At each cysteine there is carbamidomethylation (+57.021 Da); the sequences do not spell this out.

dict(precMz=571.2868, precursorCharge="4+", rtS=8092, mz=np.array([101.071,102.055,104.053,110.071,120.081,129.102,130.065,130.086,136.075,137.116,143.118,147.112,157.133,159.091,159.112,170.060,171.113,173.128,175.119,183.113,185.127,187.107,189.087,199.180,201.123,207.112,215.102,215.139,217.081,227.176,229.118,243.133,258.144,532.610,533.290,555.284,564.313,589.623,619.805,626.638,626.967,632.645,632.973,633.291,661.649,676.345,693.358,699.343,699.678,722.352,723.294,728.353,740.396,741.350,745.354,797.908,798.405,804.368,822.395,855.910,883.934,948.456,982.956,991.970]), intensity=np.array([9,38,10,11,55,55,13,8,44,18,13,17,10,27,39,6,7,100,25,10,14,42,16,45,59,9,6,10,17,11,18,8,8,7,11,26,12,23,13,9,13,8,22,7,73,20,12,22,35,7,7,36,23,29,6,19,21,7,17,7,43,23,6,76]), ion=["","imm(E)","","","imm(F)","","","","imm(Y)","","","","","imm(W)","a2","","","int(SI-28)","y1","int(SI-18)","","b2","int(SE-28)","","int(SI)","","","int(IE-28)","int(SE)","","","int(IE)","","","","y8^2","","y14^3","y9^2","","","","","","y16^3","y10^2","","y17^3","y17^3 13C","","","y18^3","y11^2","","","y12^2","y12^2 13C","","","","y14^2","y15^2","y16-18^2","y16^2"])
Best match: VSISEGDDKIEYRAWNPFR
ID confidence: 0.99
Could also be: nothing close
Formula: C102H152N28O32; Mass error: +2.3 ppm; Bond coverage: 11 of 18; Protein: rRNA 2'-O-methyltransferase fibrillarin (FBL, P22087); Measured neutral mass: 2281.118 Da

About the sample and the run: The sample comes from Homo sapiens. Recorded for this sample: material: prostate tissue (FFPE radical prostatectomy); extract: whole cell protein extract, SAX fractionated; method: Super-SILAC spike-in reference, Q Exactive. Protein cleavage by trypsin. Fragmentation = HCD.